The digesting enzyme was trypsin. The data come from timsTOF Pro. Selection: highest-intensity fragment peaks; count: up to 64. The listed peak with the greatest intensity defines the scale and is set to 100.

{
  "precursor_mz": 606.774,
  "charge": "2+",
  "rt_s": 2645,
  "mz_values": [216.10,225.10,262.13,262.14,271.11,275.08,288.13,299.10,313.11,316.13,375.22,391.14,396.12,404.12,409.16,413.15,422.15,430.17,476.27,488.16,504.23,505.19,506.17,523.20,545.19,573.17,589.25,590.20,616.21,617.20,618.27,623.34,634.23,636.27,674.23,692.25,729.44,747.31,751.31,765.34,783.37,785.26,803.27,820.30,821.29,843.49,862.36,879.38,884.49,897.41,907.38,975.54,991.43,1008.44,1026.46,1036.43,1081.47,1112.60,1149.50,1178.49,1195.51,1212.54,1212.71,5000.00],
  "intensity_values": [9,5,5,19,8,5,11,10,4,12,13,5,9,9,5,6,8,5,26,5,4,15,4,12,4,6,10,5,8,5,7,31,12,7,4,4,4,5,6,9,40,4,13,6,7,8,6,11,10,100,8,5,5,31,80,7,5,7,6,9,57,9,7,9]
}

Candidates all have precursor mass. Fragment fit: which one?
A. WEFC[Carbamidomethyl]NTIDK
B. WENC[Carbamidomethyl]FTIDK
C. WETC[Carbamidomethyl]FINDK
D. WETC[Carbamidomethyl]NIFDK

Selected: B, WENC[Carbamidomethyl]FTIDK.

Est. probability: 99%
Peak labels: y2 262.14; int(NC[Carbamidomethyl]) 275.08; a2 288.13; b2 316.13; y3 375.22; int(C[Carbamidomethyl]FT-H2O) 391.14; int(ENC[Carbamidomethyl]) 404.12; int(C[Carbamidomethyl]FT) 409.16; b3-NH3 413.15; int(NC[Carbamidomethyl]F) 422.15; b3 430.17; y4 476.27; int(NC[Carbamidomethyl]FT) 523.20; b4-NH3 573.17; b4 590.20; y5 623.34; y6 783.37; b6-NH3 821.29; y7 897.41; y8-H2O 1008.44; y8 1026.46; p 1212.54